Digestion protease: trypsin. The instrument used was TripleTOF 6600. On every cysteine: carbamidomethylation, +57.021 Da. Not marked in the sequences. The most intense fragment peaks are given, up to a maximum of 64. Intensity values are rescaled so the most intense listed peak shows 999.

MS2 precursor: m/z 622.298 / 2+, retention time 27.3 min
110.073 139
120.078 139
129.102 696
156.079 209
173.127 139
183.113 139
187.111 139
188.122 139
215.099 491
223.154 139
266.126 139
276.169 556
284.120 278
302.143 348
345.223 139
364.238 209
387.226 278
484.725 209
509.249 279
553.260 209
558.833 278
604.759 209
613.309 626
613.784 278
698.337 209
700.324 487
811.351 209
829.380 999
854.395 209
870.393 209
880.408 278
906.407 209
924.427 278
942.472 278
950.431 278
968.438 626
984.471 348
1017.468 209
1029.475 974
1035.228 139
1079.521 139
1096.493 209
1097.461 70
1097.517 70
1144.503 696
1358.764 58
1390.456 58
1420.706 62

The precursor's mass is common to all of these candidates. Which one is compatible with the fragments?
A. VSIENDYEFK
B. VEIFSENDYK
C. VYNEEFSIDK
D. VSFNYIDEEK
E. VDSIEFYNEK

VDSIEFYNEK, listed as E. Matches (b and y ions) = 3 for A, 2 for B, 2 for C, 4 for D and 10 for E.

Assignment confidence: 99%
Fragment ions: {"y4": 553.26, "y5": 700.32, "y6": 829.38, "y7": 942.47, "y8": 1029.48, "y9": 1144.50, "b2": 215.10, "b7": 854.40, "b8": 968.44, "b9": 1097.46, "y1-H2O": 129.10, "y6-H2O": 811.35, "y7-H2O": 924.43, "b3-H2O": 284.12, "b8-H2O": 950.43, "a2": 187.11, "precursor-NH3++": 613.78, "imm. F": 120.08}